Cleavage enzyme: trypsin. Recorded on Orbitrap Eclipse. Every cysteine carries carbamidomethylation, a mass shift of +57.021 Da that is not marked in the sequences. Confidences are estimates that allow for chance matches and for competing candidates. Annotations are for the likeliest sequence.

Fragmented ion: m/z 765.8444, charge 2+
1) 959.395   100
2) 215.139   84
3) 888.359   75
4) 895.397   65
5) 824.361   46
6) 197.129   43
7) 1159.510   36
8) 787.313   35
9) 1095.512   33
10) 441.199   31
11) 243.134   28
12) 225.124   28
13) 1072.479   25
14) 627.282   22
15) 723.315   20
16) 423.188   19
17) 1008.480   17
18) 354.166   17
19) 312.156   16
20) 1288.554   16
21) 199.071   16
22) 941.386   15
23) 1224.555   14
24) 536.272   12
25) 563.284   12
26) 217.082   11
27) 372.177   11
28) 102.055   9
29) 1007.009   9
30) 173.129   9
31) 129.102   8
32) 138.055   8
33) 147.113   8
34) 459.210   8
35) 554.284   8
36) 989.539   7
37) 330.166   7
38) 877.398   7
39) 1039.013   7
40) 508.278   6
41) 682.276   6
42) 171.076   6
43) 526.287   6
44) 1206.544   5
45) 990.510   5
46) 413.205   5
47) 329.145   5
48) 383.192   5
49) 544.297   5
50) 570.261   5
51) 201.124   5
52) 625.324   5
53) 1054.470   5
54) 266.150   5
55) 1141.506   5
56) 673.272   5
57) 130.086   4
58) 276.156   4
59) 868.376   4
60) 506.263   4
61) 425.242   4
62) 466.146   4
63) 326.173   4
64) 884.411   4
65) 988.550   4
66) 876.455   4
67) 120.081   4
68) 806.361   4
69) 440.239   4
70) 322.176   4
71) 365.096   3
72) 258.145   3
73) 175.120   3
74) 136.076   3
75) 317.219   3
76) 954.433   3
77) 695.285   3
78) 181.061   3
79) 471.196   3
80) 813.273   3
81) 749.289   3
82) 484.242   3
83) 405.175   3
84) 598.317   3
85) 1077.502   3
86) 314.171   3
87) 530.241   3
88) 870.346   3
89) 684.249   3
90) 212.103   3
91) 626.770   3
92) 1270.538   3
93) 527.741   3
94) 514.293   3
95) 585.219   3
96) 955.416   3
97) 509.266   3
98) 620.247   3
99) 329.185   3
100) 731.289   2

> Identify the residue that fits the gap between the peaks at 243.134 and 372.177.
The two peaks differ by 129.043; this matches glutamate (E), residue mass 129.043.

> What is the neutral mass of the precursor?
M = (m/z − 1.00728) × 2 = 1529.674 Da.

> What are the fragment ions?
102.055 a1+
120.081 immonium F
129.102 y1-H2O+
130.086 y1-NH3+
147.113 y1+
173.129 internal SL-CO
199.071 internal ES-H2O
201.124 internal SL
215.139 a2+
217.082 internal ES
225.124 b2-H2O+
243.134 b2+
258.145 y2-H2O+
276.156 y2+
312.156 internal LES-H2O
330.166 internal LES
354.166 b3-H2O+
365.096 internal CGM[Oxidation]
372.177 b3+
441.199 b4-H2O+
459.210 b4+
466.146 internal TCGM[Oxidation]
471.196 y8-H2O++
506.263 y4-CH4SO+
527.741 y9-H2O++
554.284 b5-H2O+
563.284 y5-CH4SO+
570.261 y4+
625.324 b6-H2O+
627.282 y5+
723.315 y6-CH4SO+
787.313 y6+
824.361 y7-CH4SO+
870.346 y7-H2O+
888.359 y7+
895.397 y8-CH4SO+
941.386 y8-H2O+
959.395 y8+
1008.480 y9-CH4SO+
1054.470 y9-H2O+
1072.479 y9+
1095.512 y10-CH4SO+
1141.506 y10-H2O+
1159.510 y10+
1224.555 y11-CH4SO+
1270.538 y11-H2O+
1288.554 y11+

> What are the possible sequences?
ELESLATCGM[Oxidation]FEK, 99%

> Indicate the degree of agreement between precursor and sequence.
The m/z calculates to 765.8444, so the error is 0.0 ppm.

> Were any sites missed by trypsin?
None.

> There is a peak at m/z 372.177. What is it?
Ion b3+ is the peak at m/z 372.177: the first 3 residues (ELE), charge 1+.